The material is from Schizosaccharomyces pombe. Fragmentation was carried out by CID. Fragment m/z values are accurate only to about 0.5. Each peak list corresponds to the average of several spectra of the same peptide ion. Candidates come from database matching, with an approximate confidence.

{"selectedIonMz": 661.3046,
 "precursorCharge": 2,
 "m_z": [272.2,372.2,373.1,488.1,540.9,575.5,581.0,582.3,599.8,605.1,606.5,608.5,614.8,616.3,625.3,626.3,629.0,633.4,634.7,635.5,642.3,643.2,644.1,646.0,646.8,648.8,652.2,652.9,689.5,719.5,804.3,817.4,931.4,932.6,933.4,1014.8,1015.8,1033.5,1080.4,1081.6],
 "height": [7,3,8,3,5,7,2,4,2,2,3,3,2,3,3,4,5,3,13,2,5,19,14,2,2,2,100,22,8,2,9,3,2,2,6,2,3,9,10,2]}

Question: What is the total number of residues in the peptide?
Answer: The peptide has 11 residues.

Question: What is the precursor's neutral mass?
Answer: Result 1320.595 Da; calc: (m/z − 1.00728) × 2.

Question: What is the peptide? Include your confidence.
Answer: QLFEDNSDTPR
Posterior probability: 99%

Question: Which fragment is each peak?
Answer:
- 272.2: y2
- 372.2: b3-NH3
- 373.1: y3
- 488.1: y4
- 540.9: y9^2
- 616.3: b5-NH3
- 633.4: b5
- 652.2: precursor-H2O^2
- 689.5: y6
- 804.3: y7
- 817.4: b7-NH3
- 931.4: b8-H2O
- 933.4: y8
- 1033.5: b9-NH3
- 1080.4: y9
- 1081.6: y9+i

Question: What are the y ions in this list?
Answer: y2, y3, y4, y6, y7, y8 and y9.

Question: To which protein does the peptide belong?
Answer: Calcium-transporting ATPase 2 (pmc1, Q9HDW7), residues 621 to 631.